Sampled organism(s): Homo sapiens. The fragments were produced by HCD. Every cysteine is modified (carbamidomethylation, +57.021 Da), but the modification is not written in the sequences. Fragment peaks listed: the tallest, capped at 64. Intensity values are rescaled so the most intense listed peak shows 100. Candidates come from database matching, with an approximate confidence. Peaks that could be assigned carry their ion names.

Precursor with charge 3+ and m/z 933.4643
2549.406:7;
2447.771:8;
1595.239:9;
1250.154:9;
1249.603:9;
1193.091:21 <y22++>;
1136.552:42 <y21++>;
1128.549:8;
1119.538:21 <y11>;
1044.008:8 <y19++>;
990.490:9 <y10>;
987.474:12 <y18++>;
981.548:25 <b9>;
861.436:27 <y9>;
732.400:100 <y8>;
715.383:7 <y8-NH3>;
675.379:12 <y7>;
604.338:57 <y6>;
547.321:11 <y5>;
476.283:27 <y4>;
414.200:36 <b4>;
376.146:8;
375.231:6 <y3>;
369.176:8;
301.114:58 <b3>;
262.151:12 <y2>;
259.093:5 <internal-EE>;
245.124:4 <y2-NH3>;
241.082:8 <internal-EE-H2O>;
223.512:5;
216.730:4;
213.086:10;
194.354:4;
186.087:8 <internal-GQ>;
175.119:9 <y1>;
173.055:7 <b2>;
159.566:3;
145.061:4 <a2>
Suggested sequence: DGQILGQLRPLTEEEEEEGAGATLSR
Confidence: 0.99
Other possibilities: nothing close
Modifications: none
Calculated mass: 2797.3730 Da
Explained intensity: 85%
Cleavages seen: 18 of 25
Protein's organism: Homo sapiens
Observed mass: 2797.371 Da